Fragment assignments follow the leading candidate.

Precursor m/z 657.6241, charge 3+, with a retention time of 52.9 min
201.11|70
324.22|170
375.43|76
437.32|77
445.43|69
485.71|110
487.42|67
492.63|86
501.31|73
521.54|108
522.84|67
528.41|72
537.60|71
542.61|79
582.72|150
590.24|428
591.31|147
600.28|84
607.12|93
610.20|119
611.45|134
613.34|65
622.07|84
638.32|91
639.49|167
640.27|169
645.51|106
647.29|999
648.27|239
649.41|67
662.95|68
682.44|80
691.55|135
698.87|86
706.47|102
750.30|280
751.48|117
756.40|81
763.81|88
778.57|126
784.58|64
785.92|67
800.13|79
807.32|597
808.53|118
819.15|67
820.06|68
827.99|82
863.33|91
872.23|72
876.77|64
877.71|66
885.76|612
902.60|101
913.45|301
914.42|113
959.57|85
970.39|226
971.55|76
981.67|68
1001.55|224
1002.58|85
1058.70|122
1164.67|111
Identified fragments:
- y5, 647.29
- y5²⁺, 324.22
- y6, 807.32
- y7, 970.39
- y7²⁺, 485.71
- y13²⁺, 863.33
- b8, 1001.55
- b8²⁺, 501.31
- b9, 1164.67
- b9²⁺, 582.72
- b10²⁺, 662.95
- y2-NH3, 201.11
- y9-H2O²⁺, 590.24
- b6-H2O, 756.40
- y5 iso1, 648.27
- y7 iso1, 971.55
- b8 iso1, 1002.58
Peptide: FVFHNEQVYC[+57.0215]PD[+57.0215]C[+57.0215]AK
Reliability: likely

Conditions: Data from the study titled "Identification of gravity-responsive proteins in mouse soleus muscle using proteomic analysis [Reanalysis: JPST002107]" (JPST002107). Sample: Mus musculus. Sample conditions: strain: C57BL/6J; material: soleus muscle; treatment: spaceflight. For digestion, trypsin was used. Instrument for these spectra: LTQ Orbitrap Elite. Low-resolution MS/MS; allow 0.5 m/z on fragment masses.